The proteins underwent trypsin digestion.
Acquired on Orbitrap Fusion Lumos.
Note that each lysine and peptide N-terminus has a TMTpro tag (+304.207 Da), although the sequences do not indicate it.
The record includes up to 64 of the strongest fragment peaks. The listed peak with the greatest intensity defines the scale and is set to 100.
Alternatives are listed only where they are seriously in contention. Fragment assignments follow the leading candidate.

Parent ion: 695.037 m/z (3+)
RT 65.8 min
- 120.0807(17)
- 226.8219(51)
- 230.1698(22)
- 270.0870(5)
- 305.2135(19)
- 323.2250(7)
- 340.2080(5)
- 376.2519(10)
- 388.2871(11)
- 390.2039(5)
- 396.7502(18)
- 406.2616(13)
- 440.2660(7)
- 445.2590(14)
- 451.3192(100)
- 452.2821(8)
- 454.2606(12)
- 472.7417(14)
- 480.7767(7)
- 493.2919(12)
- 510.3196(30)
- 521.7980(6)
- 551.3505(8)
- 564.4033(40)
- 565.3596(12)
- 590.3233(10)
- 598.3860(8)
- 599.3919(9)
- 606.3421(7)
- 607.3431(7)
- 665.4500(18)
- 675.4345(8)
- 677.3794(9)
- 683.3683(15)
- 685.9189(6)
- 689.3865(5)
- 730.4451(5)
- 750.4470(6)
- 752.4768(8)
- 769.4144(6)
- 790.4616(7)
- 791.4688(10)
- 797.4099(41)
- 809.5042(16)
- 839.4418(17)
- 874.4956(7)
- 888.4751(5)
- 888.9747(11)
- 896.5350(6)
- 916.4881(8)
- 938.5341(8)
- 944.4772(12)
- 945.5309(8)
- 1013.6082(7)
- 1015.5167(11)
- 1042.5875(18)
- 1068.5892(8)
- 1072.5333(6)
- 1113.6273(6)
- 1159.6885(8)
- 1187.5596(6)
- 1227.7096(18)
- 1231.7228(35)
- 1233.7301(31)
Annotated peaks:
imm F	120.0807
whole tag	305.2135
b1	406.2616
y1	451.3192
b2	493.2919
y2	564.4033
y3	665.4500
b3	683.3683
y4	752.4768
a4	769.4144
b4	797.4099
y5	809.5042
y6	896.5350
a5	916.4881
b5	944.4772
b6	1015.5167
y8	1068.5892
b7	1072.5333
b8	1187.5596
Top candidate: TSW[Trp->Kynurenin]NFAGDSGSTIK, good, 90%
Modified residues: oxidation to kynurenine on W3
Chemical formula: C79[13C]14H145N19[15N]4O30
Monoisotopic mass: 2082.0879 Da
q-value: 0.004
Observed mass: 2082.089 Da
Order not shown by the fragments: none